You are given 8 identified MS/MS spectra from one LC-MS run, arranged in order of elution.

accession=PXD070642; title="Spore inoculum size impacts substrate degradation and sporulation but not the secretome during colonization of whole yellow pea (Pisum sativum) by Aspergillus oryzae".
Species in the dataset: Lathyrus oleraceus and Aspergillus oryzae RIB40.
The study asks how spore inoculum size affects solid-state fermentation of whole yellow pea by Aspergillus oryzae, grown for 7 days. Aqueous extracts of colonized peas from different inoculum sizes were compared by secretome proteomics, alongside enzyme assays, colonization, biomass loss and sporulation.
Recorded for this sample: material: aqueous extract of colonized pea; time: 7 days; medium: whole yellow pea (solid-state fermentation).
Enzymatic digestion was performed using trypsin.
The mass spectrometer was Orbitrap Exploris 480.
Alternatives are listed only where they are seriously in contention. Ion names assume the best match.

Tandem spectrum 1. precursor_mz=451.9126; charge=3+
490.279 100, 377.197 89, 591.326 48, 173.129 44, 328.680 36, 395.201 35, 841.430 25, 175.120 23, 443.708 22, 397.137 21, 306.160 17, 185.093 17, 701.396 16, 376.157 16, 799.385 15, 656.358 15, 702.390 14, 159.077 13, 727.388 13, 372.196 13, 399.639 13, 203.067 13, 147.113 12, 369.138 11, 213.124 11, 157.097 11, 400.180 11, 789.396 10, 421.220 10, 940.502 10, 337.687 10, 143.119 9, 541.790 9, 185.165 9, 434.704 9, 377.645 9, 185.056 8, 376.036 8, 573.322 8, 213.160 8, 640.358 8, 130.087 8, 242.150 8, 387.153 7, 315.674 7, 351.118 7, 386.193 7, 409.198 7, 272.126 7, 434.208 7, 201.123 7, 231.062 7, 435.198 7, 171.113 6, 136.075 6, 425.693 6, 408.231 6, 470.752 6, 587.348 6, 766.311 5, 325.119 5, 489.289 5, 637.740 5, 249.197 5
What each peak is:
y7 841.430
y1 175.120
b2 159.077
y6 727.388
y7++ 421.220
y8 940.502
y10++ 541.790
y5 640.358
y8++ 470.752
Possible identities:
1. TGIAAVNSTNHLR (90%)
Taxon: Aspergillus oryzae

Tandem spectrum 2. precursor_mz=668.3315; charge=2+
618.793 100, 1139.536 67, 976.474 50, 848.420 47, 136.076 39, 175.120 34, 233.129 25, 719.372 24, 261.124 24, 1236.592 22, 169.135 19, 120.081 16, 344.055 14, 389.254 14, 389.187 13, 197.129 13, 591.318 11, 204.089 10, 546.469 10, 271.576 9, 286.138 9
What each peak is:
y10++ 618.793
y9 1139.536
y8 976.474
y7 848.420
immonium Y 136.076
y1 175.120
PY-CO internal 233.129
y6 719.372
PY internal 261.124
y10 1236.592
a2 169.135
y3 389.254
b2 197.129
y5 591.318
Possible identities:
1. VPYQEQSDLTR (99%)
Taxon: Aspergillus oryzae

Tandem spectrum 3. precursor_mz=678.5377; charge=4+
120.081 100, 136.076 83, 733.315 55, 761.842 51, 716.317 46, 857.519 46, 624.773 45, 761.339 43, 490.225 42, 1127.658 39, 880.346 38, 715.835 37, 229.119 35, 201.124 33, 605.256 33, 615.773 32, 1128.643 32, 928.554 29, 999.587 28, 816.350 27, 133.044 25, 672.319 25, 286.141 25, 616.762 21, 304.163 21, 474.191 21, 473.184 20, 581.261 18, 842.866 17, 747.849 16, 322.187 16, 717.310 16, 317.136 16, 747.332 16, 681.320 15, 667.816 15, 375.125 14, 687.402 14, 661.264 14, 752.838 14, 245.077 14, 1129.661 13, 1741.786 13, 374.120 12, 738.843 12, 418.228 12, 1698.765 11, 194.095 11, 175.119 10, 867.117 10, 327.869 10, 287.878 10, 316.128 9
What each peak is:
immonium F 120.081
immonium Y 136.076
y6 733.315
b13++ M+1 761.842
b11++ 624.773
b13++ 761.339
y4 490.225
y7 880.346
SI internal 201.124
y5 605.256
b11-H2O++ 615.773
y7-CH4SO 816.350
immonium C(cam) 133.044
b12-H2O++ 672.319
y2 304.163
b10++ 581.261
b14++ 842.866
b3 322.187
b12++ 681.320
y1 175.119
Possible identities:
1. ALHTPC[Carbamidomethyl]HTQDSIC[Carbamidomethyl]YFM[Oxidation]QDGEER (99%)
Taxon: Aspergillus oryzae

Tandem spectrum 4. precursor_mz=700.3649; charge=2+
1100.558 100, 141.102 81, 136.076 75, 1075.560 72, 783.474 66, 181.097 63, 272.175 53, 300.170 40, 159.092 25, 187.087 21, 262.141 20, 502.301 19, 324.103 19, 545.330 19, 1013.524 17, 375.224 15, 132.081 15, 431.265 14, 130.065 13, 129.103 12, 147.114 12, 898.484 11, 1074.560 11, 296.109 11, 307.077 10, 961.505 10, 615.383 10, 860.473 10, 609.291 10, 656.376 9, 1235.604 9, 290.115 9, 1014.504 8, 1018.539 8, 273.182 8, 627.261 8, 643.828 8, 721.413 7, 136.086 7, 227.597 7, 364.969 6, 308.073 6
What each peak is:
y11 1100.558
y8 783.474
a2 272.175
b2 300.170
immonium W 159.092
y5 502.301
y10 1013.524
y4 431.265
y1-H2O 129.103
y1 147.114
y9 898.484
y6 615.383
b12-H2O 1235.604
y12++ 643.828
Possible identities:
1. LWSDDPALAGLNK (99%)
Taxon: Aspergillus oryzae

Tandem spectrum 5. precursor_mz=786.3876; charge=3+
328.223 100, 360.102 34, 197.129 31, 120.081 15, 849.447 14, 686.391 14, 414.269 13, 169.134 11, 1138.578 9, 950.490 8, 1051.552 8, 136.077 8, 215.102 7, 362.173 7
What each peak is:
immonium F 120.081
y8 849.447
y7 686.391
y4 414.269
y11 1138.578
y9 950.490
y10 1051.552
immonium Y 136.077
b2 215.102
b3 362.173
Possible identities:
1. VDFASLQSAATQSTTYSNAPAVK (90%)
Taxon: Aspergillus oryzae

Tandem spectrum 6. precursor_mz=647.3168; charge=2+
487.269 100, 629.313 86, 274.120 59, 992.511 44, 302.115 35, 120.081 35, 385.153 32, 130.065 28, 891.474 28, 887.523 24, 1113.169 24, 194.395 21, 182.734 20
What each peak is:
y4 487.269
a2 274.120
y8 992.511
b2 302.115
b3-H2O 385.153
y7 891.474
Possible identities:
1. DWTYLQPGWK (90%)
Taxon: Aspergillus oryzae

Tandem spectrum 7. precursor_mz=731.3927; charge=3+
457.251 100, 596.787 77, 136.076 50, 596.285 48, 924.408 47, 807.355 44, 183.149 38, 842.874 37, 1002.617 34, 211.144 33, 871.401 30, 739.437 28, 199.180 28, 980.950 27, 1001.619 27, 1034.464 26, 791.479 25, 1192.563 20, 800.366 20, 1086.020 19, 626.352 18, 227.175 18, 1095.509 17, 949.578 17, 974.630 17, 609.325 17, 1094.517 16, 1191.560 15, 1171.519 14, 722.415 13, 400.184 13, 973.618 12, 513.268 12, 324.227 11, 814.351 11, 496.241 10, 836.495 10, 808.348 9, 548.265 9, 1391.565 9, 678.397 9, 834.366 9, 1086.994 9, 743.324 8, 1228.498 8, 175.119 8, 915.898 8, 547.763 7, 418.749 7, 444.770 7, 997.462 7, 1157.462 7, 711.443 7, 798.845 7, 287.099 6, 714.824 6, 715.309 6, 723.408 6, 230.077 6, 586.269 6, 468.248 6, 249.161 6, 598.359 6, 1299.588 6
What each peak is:
y11++ 596.285
b9 M+1 1002.617
b9 1001.619
b7 791.479
y11 M+1 1192.563
y10 1094.517
y11 1191.560
a9 973.618
y10++ M+1 548.265
b6 678.397
y1 175.119
y10++ 547.763
b8++ 444.770
y9 997.462
b11++ 598.359
Possible identities:
1. LDRPPVIPLPPSDSDVTAFR (90%)
Taxon: Aspergillus oryzae

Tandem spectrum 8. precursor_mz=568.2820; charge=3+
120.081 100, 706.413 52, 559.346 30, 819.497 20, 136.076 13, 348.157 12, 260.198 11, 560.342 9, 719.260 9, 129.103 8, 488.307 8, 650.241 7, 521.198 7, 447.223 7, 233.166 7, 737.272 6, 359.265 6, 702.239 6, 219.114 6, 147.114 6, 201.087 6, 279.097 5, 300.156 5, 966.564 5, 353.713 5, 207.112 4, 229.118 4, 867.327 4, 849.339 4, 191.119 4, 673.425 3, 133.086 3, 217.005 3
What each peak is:
immonium F 120.081
y6 706.413
y5 559.346
y7 819.497
immonium Y 136.076
FAE internal 348.157
y2 260.198
b6-H2O 719.260
y1-H2O 129.103
y4 488.307
b5 650.241
b4 521.198
FAEV internal 447.223
b6 737.272
y3 359.265
FA internal 219.114
y1 147.114
AE internal 201.087
b2 279.097
AEV internal 300.156
y8 966.564
y6++ 353.713
EV internal 229.118
FA-CO internal 191.119
Possible identities:
1. YDNQESFLFAEVLK (99%)
Taxon: Aspergillus oryzae